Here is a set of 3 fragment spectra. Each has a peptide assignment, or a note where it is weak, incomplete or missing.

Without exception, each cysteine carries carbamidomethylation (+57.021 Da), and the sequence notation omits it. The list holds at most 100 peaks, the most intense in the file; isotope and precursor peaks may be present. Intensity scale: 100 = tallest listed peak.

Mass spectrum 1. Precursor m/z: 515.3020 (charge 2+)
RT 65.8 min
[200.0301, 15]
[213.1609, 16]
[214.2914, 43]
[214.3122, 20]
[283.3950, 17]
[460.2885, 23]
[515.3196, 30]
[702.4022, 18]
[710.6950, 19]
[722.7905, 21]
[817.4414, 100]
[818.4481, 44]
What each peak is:
m/z 213.16: b2
m/z 460.29: y4
m/z 702.40: y6
m/z 817.44: y7
m/z 818.45: y7 isotope
What it could be:
* VLDELTLAR: 80%
* something unlisted: 20%
Precursor neutral mass: 1028.589 Da

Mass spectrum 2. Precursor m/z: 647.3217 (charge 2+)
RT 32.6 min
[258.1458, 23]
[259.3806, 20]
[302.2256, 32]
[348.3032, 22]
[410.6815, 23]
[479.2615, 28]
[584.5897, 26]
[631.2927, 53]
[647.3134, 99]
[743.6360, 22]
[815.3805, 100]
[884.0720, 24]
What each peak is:
m/z 258.15: y2-H2O
m/z 479.26: b4
m/z 631.29: y5
m/z 815.38: y7
What it could be:
* DLLHPSPEEEK: 60%
* something unlisted: 40%
Precursor neutral mass: 1292.629 Da

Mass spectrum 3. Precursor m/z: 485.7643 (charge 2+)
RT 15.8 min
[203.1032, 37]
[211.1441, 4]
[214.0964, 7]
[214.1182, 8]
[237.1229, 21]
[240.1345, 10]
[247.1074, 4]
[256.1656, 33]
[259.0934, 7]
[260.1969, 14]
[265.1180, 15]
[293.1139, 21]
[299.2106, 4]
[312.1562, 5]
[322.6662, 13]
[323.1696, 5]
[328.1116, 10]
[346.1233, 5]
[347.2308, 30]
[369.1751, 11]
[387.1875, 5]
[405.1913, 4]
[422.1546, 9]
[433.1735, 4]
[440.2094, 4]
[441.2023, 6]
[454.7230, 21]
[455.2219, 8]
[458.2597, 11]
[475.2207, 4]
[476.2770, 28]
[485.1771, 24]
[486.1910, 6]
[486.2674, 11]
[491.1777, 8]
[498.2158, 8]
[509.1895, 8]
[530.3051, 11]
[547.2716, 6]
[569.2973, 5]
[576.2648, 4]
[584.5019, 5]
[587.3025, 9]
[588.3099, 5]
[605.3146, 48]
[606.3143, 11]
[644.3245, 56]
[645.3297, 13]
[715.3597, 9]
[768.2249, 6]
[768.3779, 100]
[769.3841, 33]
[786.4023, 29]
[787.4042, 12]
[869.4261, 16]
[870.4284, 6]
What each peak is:
m/z 240.13: AAP internal
m/z 256.17: b3
m/z 322.67: y6(2+)
m/z 323.17: y6(2+) isotope
m/z 369.18: PAAE internal
m/z 387.19: y3-H2O
m/z 498.22: PAAEE internal
m/z 547.27: y5
m/z 644.32: y6
m/z 645.33: y6 isotope
m/z 715.36: y7
m/z 786.40: y8
m/z 787.40: y8 isotope
What it could be:
* ALAAPAAEEK: 90%
Modifications: none; Elemental formula: C42H71N11O15; Monoisotopic mass: 969.5131 Da; Bond coverage: 4 of 9; Precursor neutral mass: 969.514 Da

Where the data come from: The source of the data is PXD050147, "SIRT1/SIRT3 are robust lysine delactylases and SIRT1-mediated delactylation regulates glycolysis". Sample from Homo sapiens. The study asks whether the sirtuins SIRT1 and SIRT3 remove lysine lactylation (Kla) and which proteins they target. Proteins from wild-type, SIRT1 knockout and SIRT3 knockout HepG2 cells were digested, and lactylated or acetylated peptides were enriched with pan-specific antibodies and quantified. Enzymatic digestion was performed using trypsin. Instrument: Q Exactive HF, HCD.